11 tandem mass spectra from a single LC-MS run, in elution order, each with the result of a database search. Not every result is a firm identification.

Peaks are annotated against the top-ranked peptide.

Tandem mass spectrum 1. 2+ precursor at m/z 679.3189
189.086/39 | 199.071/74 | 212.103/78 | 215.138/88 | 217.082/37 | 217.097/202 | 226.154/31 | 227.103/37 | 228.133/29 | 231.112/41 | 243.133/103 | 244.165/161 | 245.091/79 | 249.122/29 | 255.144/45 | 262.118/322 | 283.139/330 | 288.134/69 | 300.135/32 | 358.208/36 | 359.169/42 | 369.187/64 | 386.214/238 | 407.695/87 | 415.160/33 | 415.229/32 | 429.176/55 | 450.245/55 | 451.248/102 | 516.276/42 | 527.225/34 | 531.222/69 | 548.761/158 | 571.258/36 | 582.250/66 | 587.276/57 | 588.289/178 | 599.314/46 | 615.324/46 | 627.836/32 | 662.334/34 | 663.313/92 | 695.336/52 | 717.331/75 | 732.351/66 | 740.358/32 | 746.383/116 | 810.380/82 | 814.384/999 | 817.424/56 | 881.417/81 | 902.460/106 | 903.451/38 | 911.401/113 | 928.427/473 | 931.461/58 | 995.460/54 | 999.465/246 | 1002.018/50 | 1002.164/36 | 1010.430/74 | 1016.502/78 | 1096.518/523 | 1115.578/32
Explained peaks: 386.21: y3 +PNR; 588.29: y4 +W[Oxidation]; 717.33: y5 +E; 814.38: y6 +P; 407.70: y6++; 928.43: y7 +N; 999.47: y8 +A; 1096.52: y9 +P; 548.76: y9++; 262.12: b2 +FN; 359.17: b3 +P; 369.19: y3-NH3; 571.26: y4-NH3; 911.40: y7-NH3; 245.09: b2-NH3; 527.23: b5-NH3; 212.10: internal NP; 227.10: internal PE; 283.14: internal NPA; 300.14: internal W[Oxidation]P; 429.18: internal PEW[Oxidation]
Interpretation: FNPANPEW[Oxidation]PNR (leaning)

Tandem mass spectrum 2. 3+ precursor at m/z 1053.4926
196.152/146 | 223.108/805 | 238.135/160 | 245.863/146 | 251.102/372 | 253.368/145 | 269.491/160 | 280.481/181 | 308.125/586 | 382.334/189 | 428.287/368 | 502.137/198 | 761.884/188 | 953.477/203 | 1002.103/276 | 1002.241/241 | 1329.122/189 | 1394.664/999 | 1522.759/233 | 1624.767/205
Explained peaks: 953.48: y8; 1394.66: y12; 1522.76: y13 +K; 761.88: y13++; 251.10: b2 +SY; 308.13: b3 +G; 223.11: a2
Interpretation: SYGMTTSDATYTNLQKPTENWGVSVSYR as its M+2 isotope (tentative)

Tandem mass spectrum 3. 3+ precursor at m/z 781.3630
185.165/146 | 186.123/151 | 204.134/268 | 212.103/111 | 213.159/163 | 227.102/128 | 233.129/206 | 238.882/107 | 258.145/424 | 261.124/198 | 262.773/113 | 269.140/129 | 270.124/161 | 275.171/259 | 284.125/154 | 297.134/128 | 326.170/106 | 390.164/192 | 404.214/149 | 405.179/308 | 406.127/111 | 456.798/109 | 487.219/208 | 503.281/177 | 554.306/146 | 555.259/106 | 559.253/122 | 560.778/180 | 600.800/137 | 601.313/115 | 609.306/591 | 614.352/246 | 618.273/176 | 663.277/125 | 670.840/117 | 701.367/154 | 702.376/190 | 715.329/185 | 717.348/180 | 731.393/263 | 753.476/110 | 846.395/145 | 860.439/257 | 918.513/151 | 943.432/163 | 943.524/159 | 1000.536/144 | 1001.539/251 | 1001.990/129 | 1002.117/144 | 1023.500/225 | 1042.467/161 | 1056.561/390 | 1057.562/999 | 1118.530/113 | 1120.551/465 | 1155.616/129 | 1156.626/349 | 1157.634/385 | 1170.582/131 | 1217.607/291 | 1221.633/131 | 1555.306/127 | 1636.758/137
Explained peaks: 204.13: y2 +GK; 275.17: y3 +A; 404.21: y4 +E; 503.28: y5 +V; 731.39: y7 +LD; 860.44: y8 +E; 1023.50: y9 +Y; 1120.55: y10 +P; 560.78: y10++; 1217.61: y11 +P; 609.31: y11++; 186.12: y2-H2O; 258.15: y3-NH3; 297.13: b2-H2O; 555.26: b4-NH3; 390.16: internal PYE; 405.18: internal KEM[Oxidation]; 406.13: internal EM[Oxidation]E; 487.22: internal PPYE; 618.27: internal PYELD; 715.33: internal PPYELD; 717.35: internal PYELDV
Interpretation: QWKEM[Oxidation]EEFPPYELDVEAGK as its M+1 isotope (confident)
Chemical formula: C106H153N23O35S; Protein: L-cysteine S-thiosulfotransferase subunit SoxA (soxA, Q8KDM7); Protein's organism: Chlorobaculum tepidum

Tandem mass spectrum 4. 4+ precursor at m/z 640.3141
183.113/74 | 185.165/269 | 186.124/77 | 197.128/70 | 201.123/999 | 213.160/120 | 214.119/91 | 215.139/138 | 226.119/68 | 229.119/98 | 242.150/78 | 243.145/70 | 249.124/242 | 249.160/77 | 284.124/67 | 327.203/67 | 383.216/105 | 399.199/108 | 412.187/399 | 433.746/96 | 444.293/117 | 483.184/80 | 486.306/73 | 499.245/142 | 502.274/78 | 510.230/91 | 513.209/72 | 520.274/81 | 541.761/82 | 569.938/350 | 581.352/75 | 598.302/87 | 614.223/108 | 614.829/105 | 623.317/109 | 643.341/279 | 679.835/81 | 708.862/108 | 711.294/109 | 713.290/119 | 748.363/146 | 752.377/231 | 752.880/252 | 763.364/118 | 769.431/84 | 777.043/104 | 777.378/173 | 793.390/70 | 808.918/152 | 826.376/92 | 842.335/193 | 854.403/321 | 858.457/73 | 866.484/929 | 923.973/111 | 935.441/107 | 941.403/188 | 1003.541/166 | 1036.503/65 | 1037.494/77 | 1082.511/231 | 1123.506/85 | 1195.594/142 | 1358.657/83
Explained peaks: 444.29: y4; 581.35: y5 +H; 769.43: y7 +ST; 866.48: y8 +P; 433.75: y8++; 1003.54: y9 +H; 502.27: y9++; 614.83: y11++ +PQ; 643.34: y12++ +G; 708.86: y13++ +M; 752.38: y14++ +S; 808.92: y15++ +L; 858.46: y16++ +V; 923.97: y17++ +M; 777.04: y21+++; 229.12: b2 +DL; 711.29: b6; 842.34: b7 +M; 941.40: b8 +V; 1123.51: b10-H2O; 201.12: a2; 185.17: internal VL-CO; 213.16: internal VL; 226.12: internal PQ; 483.18: internal DTEH; 752.88: y14++ isotope; 777.38: y21+++ isotope
Interpretation: DLDTEHMVLSMGPQHPSTHGVLR as its M+1 isotope (confident)
Chemical formula: C108H173N33O35S2; Protein: NADH-quinone oxidoreductase subunit D (nuoD, Q8KEC0); Protein's organism: Chlorobaculum tepidum

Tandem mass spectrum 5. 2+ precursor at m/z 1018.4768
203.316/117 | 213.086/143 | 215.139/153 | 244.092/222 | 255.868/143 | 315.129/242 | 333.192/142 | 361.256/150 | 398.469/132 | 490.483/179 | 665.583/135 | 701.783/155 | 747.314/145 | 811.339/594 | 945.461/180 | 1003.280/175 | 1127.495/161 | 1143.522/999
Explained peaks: 333.19: y2 +WK; 1143.52: y10; 244.09: b3 +GAD; 315.13: b4 +A
Interpretation: GADAVFTMVPPNMNAADWK as its M+1 isotope (tentative)

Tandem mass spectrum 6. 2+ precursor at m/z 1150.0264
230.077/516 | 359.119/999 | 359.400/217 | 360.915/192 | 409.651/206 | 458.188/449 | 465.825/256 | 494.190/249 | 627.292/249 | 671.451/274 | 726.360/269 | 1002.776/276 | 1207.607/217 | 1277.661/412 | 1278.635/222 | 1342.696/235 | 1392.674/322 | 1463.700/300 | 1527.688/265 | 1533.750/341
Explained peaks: 627.29: y5; 726.36: y6 +V; 1527.69: y14; 230.08: b2 +DN; 359.12: b3 +E; 458.19: b4 +V; 1463.70: y14-CH4SO
Interpretation: DNEVIEAADANN[Deamidated]LAMVFTGM[Oxidation]R as its M+1 isotope (tentative); else DNEVIEAADAN[Deamidated]NLAMVFTGM[Oxidation]R as its M+1 isotope (tentative)
Protein: Bifunctional purine biosynthesis protein PurH (purH, Q8KFK6); Protein's organism: Chlorobaculum tepidum

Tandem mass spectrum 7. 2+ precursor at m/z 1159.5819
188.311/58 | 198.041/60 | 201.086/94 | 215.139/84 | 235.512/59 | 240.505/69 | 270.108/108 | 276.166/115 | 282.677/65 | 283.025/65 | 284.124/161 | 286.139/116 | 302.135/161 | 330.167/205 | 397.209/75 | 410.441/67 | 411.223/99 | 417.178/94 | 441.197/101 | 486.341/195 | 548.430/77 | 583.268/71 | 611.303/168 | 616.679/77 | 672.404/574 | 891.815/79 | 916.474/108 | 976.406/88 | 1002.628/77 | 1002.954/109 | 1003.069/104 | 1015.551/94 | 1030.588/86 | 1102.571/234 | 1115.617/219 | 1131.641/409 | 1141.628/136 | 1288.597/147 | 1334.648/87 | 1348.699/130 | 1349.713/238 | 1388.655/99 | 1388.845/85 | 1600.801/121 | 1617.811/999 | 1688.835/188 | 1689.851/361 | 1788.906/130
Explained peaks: 486.34: y4; 672.40: y6 +GE; 916.47: y8 +ED; 1015.55: y9 +V; 1102.57: y10 +S; 1348.70: y12 +FV; 1617.81: y15 +PGD; 1688.84: y16 +A; 201.09: b2 +AE; 302.14: b3 +T; 1600.80: y15-NH3; 284.12: b3-H2O; 397.21: b4-H2O; 611.30: b6-H2O; 215.14: internal TL; 270.11: internal PGD; 286.14: internal DVA; 330.17: internal TLD; 417.18: internal PGDF; 1349.71: y12 isotope; 1689.85: y16 isotope
Interpretation: AETLDVAPGDFVSVEDGEIVVR as its M+1 isotope (fairly confident)
Chemical formula: C101H161N25O37; Protein: UDP-N-acetylmuramoylalanine--D-glutamate ligase (murD, Q8KGD2); Protein's organism: Chlorobaculum tepidum

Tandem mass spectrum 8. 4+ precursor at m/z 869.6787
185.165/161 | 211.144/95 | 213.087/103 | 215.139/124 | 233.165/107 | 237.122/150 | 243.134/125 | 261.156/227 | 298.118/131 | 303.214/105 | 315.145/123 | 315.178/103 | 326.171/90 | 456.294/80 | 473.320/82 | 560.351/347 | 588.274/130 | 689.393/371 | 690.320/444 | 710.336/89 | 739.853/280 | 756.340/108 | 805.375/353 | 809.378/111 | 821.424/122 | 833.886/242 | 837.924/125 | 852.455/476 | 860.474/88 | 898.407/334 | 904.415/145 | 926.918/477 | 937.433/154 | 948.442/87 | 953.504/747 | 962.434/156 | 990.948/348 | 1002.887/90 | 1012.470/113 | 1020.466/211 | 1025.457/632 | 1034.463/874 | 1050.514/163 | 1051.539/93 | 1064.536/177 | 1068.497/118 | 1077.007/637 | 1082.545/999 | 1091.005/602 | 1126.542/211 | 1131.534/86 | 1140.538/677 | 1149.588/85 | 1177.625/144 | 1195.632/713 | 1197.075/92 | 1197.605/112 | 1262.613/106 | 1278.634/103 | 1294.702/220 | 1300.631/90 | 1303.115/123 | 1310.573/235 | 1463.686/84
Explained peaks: 303.21: y2 +KR; 473.32: y4 +AV; 560.35: y5 +S; 689.39: y6 +E; 852.46: y7 +Y; 953.50: y8 +T; 1082.55: y9 +E; 1195.63: y10 +I; 1294.70: y11 +V; 315.18: b3 +ASR; 690.32: b6 +PYD; 904.42: b8 +VD; 588.27: b10++ +RD; 739.85: b13++ +GFV; 805.38: b14++ +M; 833.89: b15++ +G; 898.41: b16++ +E; 926.92: b17++ +G; 962.43: b18++ +A; 990.95: b19++ +G; 1034.46: b20++ +S; 1091.01: b21++ +L; 1140.54: b22++ +V; 1197.08: b23++ +I; 456.29: y4-NH3; 1064.54: y9-H2O; 1177.63: y10-H2O; 1025.46: b20-H2O++; 1131.53: b22-H2O++; 1303.12: b25-H2O++; 215.14: internal IE-CO; 243.13: internal IE
Interpretation: ASRPYDVDRDGFVMGEGAGSLVIETYESAVKR as its M+1 isotope (confident)
Chemical formula: C150H236N42O51S; Protein: 3-oxoacyl-[acyl-carrier-protein] synthase 2 (fabF, Q8KAN8); Protein's organism: Chlorobaculum tepidum

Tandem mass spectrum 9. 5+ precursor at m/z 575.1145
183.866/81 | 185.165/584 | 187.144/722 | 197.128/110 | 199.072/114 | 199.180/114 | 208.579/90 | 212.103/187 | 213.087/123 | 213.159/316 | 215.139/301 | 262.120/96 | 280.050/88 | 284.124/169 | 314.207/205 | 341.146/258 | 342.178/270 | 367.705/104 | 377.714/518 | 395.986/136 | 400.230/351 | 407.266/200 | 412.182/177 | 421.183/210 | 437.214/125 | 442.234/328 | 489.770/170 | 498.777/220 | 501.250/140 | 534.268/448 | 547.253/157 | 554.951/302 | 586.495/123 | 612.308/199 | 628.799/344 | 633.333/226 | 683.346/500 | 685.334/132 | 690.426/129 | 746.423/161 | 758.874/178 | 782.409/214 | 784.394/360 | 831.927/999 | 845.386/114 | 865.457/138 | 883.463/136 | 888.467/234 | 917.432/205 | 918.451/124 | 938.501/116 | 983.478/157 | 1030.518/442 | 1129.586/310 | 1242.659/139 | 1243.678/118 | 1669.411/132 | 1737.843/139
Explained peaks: 407.27: y3 +FLK; 917.43: y7; 1030.52: y8 +L; 1129.59: y9 +V; 831.93: y14++; 554.95: y14+++; 888.47: y15++ +L; 400.23: b3 +KRD; 612.31: b5 +PD; 683.35: b6 +A; 342.18: b6++; 782.41: b7 +V; 883.46: b8 +T; 442.23: b8++; 498.78: b9++ +I; 784.39: y6-H2O; 865.46: b8-H2O; 489.77: b9-H2O++; 185.17: internal IV-CO; 187.14: internal TI-CO; 197.13: internal TI-H2O; 213.09: internal DP; 213.16: internal IV; 215.14: internal TI; 284.12: internal PDA; 314.21: internal VTI; 421.18: internal PADH; 437.21: internal ADHL; 534.27: internal PADHL; 633.33: internal PADHLV
Interpretation: KRDPDAVTIVLPADHLVLDEEHFLK as its M+1 isotope (confident)
Chemical formula: C130H208N34O39; Protein: Mannose-1-phosphate guanylyltransferase, putative (CT2159, Q8KAK1); Protein's organism: Chlorobaculum tepidum

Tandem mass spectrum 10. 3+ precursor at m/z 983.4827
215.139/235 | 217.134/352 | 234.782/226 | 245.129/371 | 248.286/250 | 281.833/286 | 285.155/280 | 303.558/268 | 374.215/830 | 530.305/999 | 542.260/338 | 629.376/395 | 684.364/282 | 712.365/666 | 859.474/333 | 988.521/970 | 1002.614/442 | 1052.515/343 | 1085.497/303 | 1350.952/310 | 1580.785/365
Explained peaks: 374.22: y4; 530.31: y6 +GV; 629.38: y7 +V; 1052.52: y10 +EM[Oxidation]F; 712.37: b8; 859.47: y9-CH4SO; 988.52: y10-CH4SO; 684.36: a8; 285.16: internal ANV
Interpretation: AVAGEANVPFFSISGSDFVEM[Oxidation]FVGVGAAR as its M+1 isotope (tentative)

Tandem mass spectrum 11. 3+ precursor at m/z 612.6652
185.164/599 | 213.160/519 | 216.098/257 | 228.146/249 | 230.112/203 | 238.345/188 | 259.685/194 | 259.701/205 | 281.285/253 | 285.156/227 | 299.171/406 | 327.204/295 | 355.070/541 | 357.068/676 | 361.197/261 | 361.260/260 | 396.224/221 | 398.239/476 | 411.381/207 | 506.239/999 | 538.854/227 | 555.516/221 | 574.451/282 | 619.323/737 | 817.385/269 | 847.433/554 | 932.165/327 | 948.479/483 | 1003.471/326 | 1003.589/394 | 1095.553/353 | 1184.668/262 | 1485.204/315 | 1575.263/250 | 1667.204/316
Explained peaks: 506.24: y4; 619.32: y5 +I; 847.43: y7 +DL; 948.48: y8 +T; 1095.55: y9 +F; 213.16: b2 +LV; 327.20: b3 +N; 398.24: b4 +A; 185.16: a2; 285.16: internal VNA; 299.17: internal NAL
Interpretation: LVNALTQFTDLIEAMR as its M+1 isotope (confident)
Chemical formula: C81H135N21O25S; Protein: DNA 3'-5' helicase (uvrD, Q8KFI3); Protein's organism: Chlorobaculum tepidum

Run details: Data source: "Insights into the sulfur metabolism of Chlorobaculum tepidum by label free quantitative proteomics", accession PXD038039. Species: Chlorobaculum tepidum TLS. Sample conditions: material: whole cell lysate; time: 20 hours post incubation. The proteins were cleaved with trypsin. MS2 fragmentation method: HCD.